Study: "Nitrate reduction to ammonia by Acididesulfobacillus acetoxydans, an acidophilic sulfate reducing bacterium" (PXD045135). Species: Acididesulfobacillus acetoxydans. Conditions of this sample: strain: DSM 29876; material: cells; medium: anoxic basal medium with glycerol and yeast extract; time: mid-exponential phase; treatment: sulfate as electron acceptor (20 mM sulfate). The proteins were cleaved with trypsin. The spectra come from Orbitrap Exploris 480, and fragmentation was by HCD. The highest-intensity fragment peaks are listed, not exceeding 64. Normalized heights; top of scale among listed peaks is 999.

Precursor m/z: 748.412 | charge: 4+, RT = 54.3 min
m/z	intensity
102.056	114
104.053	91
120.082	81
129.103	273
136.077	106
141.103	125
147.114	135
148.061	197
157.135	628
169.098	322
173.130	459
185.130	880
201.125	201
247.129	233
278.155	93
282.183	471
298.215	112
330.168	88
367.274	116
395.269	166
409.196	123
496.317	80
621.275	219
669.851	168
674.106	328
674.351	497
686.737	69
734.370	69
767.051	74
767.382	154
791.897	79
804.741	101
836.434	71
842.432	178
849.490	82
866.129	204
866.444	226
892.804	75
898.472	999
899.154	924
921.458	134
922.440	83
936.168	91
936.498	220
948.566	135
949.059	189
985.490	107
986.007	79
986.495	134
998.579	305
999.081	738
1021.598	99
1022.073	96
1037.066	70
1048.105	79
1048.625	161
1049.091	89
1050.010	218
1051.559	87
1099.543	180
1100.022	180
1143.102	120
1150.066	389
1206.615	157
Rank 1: ALLPALITVEKEMNELRYATLPDMMK
Probability: 90%
Mods: none | Monoisotopic mass: 2989.5691 Da | Share of listed intensity explained: 57% | Organism: Acididesulfobacillus acetoxydans | Observed mass: 2989.619 Da | Order not shown by the fragments: A1-L2, K11-E15, L16-T20, P22-D23
Fragment ions: 102.056: imm. E | 104.053: imm. M | 129.103: y1-H2O | 136.077: imm. Y | 147.114: y1 | 157.135: a2 | 185.130: b2 | 278.155: y2 | 282.183: int. LPA | 298.215: b3 | 330.168: int. TVE | 367.274: a4 | 395.269: b4 | 409.196: y3 | 496.317: int. PALIT | 621.275: y5 | 669.851: y11^2 | 674.106: y23^4 | 674.351: y23^4 isotope | 734.370: y6 | 767.051: y19^3 | 767.382: y19^3 isotope | 804.741: y20^3 | 842.432: y21^3 | 866.129: y22^3 | 898.472: y23^3 | 936.168: y24^3 | 936.498: y24^3 isotope | 985.490: y16^2 | 1050.010: y17^2 | 1099.543: y18^2 | 1150.066: y19^2 | 1206.615: y20^2